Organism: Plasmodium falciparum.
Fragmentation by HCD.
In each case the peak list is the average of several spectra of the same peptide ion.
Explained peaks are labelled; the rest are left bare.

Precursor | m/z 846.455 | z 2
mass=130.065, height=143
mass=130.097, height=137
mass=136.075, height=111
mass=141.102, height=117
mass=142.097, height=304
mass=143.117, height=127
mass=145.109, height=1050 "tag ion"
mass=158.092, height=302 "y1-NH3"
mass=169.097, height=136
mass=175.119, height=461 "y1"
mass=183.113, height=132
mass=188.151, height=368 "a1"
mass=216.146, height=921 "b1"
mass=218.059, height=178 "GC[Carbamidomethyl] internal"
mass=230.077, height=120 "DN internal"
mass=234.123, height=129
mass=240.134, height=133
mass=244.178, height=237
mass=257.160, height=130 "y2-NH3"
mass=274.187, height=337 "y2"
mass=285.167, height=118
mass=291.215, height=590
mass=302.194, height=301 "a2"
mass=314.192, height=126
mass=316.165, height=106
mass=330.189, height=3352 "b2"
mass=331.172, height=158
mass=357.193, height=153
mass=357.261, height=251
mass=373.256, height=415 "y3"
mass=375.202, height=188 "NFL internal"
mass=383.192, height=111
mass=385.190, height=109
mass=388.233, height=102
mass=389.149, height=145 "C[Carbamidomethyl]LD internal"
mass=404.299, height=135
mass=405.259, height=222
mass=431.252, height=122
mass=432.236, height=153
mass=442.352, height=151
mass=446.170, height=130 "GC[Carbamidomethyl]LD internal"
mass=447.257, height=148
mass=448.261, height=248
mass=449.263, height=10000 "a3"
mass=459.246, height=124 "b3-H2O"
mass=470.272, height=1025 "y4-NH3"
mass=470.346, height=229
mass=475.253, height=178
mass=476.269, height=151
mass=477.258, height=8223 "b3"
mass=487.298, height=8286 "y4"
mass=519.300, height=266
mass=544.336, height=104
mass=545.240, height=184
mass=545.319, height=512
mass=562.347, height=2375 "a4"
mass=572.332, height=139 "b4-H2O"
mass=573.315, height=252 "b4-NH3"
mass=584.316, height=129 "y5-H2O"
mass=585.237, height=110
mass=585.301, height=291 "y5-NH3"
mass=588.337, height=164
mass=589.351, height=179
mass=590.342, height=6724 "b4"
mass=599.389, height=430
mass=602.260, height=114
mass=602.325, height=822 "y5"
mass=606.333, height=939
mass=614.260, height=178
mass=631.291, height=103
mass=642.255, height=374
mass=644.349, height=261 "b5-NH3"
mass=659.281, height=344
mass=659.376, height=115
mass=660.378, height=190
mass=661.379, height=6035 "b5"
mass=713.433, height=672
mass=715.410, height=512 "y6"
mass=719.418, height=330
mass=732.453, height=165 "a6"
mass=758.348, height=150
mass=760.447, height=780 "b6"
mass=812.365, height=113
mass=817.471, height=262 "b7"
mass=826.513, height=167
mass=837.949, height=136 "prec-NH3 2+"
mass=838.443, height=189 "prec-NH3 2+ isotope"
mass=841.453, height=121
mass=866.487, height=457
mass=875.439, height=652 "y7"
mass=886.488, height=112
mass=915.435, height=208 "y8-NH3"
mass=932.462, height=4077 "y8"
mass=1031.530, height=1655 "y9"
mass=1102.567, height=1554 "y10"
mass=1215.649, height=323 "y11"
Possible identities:
1. [iTRAQ4plex]-ANFLAVGC[Carbamidomethyl]LDNVVR (99%)
Molecular formula: C71[13C]3H122N21[15N]O21S; Theoretical neutral mass: 1690.8947 Da; Intensity explained: 84%; Backbone bonds with an ion: 13 of 13; Residues whose order the peaks leave open: none